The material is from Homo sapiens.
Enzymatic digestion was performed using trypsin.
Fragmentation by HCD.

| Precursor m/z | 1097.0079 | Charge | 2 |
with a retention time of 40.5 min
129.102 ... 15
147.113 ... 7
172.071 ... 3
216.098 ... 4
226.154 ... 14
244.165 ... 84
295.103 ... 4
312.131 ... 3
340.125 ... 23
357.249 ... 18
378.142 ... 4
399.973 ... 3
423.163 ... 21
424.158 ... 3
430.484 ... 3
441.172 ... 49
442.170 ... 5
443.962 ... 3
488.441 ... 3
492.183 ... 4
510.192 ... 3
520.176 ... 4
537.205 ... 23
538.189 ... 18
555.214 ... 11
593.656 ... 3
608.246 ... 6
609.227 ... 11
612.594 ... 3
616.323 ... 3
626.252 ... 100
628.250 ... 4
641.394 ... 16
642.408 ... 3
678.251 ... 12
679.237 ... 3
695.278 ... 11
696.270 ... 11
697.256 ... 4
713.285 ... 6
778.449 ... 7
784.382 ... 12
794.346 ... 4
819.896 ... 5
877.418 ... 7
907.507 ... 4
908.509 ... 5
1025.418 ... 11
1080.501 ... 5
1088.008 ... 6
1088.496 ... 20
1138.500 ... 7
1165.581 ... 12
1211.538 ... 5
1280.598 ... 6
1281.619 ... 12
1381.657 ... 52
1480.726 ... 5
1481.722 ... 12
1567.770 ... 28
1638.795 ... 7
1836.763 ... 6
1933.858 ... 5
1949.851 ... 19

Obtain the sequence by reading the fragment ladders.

The precursor at m/z 1097.0079 with charge 2+ has a neutral mass of 2192.001 Da.

y ladder (C-terminus first), start = water + proton (19.018):
y1 147.113: +128.095 = K
y2 244.165: +97.052 = P
y3 357.249: +113.084 = L/I
y ion 641.394: +284.145 = perhaps F + H, or Q + R (order unknown)
y ion 778.449: +137.055 = H
y ion 907.507: +129.058 = E
y ion 1165.581: +258.074 = maybe E + E
y ion 1280.598: +115.017 = D
y ion 1381.657: +101.059 = T
y ion 1480.726: +99.069 = V
y ion 1567.770: +87.044 = S
y ion 1638.795: +71.025 = A
Step from the final y ion to the whole peptide (MH+): 554.21 = a gap (residues unknown)

Starting from a proton (1.007), the b series reads from the N-terminus:
b ion 340.125: +339.118 = a gap (residues unknown)
b ion 441.172: +101.047 = T
b ion 555.214: +114.042 = N
b ion 626.252: +71.038 = A
b ion 713.285: +87.033 = S
b ion 1836.763: +1123.478 = a gap (residues unknown)
b ion 1949.851: +113.088 = L/I
From the end of the b ladder to the whole peptide (MH+, less water): 225.15 = perhaps K + P (order unknown)

So far the sequence reads [339.118]TNASVTD[258.074]EH[284.145]LPK, with masses in place of the unread parts. Read L as L or I.

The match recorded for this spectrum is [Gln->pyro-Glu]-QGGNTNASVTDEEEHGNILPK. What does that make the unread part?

[Gln->pyro-Glu]-QGGN weighs 339.118, for the gap of 339.118.
EE weighs 258.085, for the gap of 258.074.
GNI weighs 284.148, for the gap of 284.145.
Its calculated mass is 2191.998 Da, and the precursor gives 2192.001.

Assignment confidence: secure, 99%
Fragment annotation: [(129.102, "y1-H2O"), (147.113, "y1"), (172.071, "int(GN)"), (216.098, "int(NT)"), (226.154, "y2-H2O"), (244.165, "y2"), (312.131, "a4"), (340.125, "b4"), (357.249, "y3"), (423.163, "b5-H2O"), (441.172, "b5"), (537.205, "b6-H2O"), (538.189, "b6-NH3"), (555.214, "b6"), (608.246, "b7-H2O"), (609.227, "b7-NH3"), (626.252, "b7"), (641.394, "y6"), (695.278, "b8-H2O"), (713.285, "b8"), (778.449, "y7"), (784.382, "y14^2"), (794.346, "b9-H2O"), (819.896, "y15^2"), (907.507, "y8"), (1088.008, "parent-H2O^2"), (1088.496, "parent-NH3^2"), (1165.581, "y10"), (1280.598, "y11"), (1381.657, "y12"), (1480.726, "y13"), (1567.770, "y14"), (1638.795, "y15"), (1836.763, "b18"), (1949.851, "b19")]